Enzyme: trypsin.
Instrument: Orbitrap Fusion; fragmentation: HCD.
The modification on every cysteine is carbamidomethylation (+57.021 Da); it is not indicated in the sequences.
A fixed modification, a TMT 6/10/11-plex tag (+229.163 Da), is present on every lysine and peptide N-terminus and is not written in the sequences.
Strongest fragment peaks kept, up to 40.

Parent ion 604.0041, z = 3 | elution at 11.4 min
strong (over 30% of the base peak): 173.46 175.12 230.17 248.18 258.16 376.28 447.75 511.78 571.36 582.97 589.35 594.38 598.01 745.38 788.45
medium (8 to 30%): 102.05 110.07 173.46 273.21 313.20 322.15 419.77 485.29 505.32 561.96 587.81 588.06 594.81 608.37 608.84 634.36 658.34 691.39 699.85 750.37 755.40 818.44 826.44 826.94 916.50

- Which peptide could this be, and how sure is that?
  APARPGDQPPPPPQR (almost certain, 99%)

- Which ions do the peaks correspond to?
  * 175.12 = y1+
* 691.39 = y6+
* 788.45 = y7+
* 916.50 = y8+
* 755.40 = y14++
* 313.20 = b4++
* 447.75 = b7++
* 511.78 = b8++
* 608.84 = b10++
* 818.44 = b14++
* 608.37 = b4-NH3+
* 273.21 = a1+
* 230.17 = tag ion

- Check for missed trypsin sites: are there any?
  None were missed.

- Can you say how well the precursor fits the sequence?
  The m/z calculates to 604.0022, so the error is +3.1 ppm.

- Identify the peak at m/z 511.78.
  What appears at m/z 511.78 is b8++, namely the first 8 residues (APARPGDQ), charge 2+.

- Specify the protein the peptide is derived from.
  Suppressor APC domain-containing protein 2 (SAPCD2, Q86UD0), residues 108 to 122.